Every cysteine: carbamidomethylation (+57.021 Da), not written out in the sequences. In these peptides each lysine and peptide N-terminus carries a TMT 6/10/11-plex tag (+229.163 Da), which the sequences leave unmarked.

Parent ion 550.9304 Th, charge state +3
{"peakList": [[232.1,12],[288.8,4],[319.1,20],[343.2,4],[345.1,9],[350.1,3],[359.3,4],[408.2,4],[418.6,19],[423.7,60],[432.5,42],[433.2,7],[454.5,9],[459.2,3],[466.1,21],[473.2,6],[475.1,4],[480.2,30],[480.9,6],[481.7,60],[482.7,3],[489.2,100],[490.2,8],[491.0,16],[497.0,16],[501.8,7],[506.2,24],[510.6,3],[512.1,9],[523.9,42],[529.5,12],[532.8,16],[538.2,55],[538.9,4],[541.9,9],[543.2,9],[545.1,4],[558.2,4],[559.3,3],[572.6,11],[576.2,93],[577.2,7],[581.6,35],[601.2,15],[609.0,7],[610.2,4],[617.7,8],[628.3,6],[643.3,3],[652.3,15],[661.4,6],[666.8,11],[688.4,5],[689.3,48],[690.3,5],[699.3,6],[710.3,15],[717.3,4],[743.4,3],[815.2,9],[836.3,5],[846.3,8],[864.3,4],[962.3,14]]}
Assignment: LSS[+79.9663]M[+15.9949]AM[+15.9949]ISGLSGR
Reliability: uncertain, 50%
Next best: LS[+79.9663]SM[+15.9949]AM[+15.9949]ISGLSGR (uncertain, 50%)
Protein match: Myosin light chain kinase, smooth muscle (MYLK, Q15746); Organism: Homo sapiens
Peak identities, assuming the first:
232.1 y2+
288.8 y6++
319.1 y3+
343.2 b1+
345.1 y7++
418.6 y8++
454.5 y9++
481.7 b6++
489.2 y5+
490.2 y5+ isotope
532.8 b8-H3PO4++
538.2 b7++
558.2 y6-H2O+
576.2 y6+
577.2 y6+ isotope
581.6 b8++
601.2 b9-H2O++
617.7 b10-H3PO4++
661.4 b11-H3PO4++
666.8 b10++
689.3 y7+
690.3 y7+ isotope
710.3 b11++
717.3 b5-H3PO4+
815.2 b5+
836.3 y8+
962.3 b6+

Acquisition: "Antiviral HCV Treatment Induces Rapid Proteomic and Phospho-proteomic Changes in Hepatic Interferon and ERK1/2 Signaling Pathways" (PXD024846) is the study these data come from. Origin (species): Homo sapiens. Conditions of this sample: material: liver biopsy; clinical group: chronic hepatitis C virus infection; treatment: before and after direct-acting antiviral therapy mixed in TMT plex. Measurements were performed with Orbitrap Fusion as the instrument. Fragment masses are of low resolution, good to about 0.5 m/z.